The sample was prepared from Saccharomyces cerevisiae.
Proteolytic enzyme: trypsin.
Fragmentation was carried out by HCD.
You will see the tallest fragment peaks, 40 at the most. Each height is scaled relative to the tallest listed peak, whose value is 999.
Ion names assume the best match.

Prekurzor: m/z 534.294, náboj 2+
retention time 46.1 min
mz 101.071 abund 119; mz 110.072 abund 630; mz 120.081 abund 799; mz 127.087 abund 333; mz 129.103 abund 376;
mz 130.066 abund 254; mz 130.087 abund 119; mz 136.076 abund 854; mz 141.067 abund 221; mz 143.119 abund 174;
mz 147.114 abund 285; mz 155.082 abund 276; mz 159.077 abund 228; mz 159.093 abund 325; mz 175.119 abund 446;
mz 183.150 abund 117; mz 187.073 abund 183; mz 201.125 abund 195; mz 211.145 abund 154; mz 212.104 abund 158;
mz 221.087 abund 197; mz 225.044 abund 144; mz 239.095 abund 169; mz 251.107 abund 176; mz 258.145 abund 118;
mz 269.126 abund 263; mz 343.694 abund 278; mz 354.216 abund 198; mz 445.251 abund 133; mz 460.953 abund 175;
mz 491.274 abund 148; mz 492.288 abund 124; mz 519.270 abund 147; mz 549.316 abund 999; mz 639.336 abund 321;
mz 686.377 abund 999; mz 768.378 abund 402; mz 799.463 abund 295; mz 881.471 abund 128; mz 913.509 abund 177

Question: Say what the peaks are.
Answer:
- y(6), 686.377
- y(5), 549.316
- F immonium, 120.081
- H immonium, 110.072
- y(1), 175.119
- a(2), 127.087
- y(7), 799.463
- y(6)^2+, 343.694
- b(2), 155.082
- b(3), 269.126
- y(8), 913.509
- int. PN, 212.104
- a(5), 491.274
- b(5), 519.270
- y(4), 492.288

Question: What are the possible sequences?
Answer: GPNLHGIFGR - very likely; or GPNLHGLFGR - long shot
The sequence fits with Ile and with Leu.